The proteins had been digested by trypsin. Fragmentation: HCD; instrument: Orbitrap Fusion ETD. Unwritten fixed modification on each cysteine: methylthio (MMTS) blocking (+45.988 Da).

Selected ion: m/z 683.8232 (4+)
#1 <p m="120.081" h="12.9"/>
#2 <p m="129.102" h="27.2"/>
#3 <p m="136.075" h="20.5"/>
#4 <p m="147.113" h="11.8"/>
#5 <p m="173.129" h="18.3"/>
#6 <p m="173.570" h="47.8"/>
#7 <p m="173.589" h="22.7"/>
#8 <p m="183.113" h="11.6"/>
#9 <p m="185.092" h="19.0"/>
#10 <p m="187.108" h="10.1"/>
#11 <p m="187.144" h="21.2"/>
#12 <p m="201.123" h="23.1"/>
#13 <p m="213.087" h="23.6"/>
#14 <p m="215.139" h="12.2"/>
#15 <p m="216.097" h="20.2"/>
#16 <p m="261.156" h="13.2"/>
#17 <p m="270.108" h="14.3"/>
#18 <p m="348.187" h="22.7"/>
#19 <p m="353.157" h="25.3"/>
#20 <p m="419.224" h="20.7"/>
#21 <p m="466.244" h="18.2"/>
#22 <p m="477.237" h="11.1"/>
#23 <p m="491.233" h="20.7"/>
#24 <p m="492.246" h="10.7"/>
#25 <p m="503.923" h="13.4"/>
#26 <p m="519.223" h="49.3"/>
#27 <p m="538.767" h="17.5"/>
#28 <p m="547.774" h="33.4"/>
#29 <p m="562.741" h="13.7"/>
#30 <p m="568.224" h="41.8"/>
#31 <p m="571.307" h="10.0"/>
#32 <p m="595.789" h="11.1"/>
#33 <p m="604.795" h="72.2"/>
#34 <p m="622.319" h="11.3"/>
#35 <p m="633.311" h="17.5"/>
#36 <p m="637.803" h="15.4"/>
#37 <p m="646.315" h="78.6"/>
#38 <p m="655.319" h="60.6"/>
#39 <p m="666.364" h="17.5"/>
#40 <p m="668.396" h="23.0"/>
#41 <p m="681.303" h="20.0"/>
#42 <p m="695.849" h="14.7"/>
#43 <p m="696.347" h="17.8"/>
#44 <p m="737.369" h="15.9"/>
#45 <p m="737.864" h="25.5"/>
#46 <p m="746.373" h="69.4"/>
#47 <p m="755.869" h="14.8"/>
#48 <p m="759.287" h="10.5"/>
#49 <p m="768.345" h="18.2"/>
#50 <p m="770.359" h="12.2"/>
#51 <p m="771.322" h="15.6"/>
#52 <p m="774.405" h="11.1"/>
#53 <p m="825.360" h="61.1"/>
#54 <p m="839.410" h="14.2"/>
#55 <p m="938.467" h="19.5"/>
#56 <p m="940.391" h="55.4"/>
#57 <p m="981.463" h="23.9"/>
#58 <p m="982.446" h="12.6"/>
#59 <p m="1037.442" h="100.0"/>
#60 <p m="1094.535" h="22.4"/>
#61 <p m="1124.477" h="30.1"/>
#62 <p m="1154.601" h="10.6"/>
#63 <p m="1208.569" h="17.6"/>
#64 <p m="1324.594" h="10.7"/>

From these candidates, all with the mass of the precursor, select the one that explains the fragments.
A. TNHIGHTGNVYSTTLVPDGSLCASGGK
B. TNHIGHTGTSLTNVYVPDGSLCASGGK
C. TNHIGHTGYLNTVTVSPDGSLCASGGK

Best fit: C

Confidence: almost certain, 99%
Matched peaks:
1037.442,y11
646.315,b12-H2O++
604.795,b11++
746.373,b14-H2O++
825.360,y9
655.319,b12++
940.391,y10
519.223,y11++
568.224,y6
547.774,b10++
1124.477,y12
129.102,y1-H2O
353.157,b3
981.463,b9
213.087,PD internal
201.123,TV internal
348.187,y4
1094.535,b10
491.233,b9++
419.224,y5
136.075,imm Y
216.097,b2
681.303,y7
185.092,SP internal
173.129,TV-CO internal
466.244,b4
768.345,y8
696.347,b13-NH3++
1208.569,b11
538.767,b10-H2O++
695.849,b13-H2O++
270.108,PDG internal
839.410,b16-H2O++
562.741,y12++
503.923,b14+++
261.156,y3
147.113,y1
183.113,TV-H2O internal
595.789,b11-H2O++
492.246,YLNT internal
1324.594,y14
187.108,y2-NH3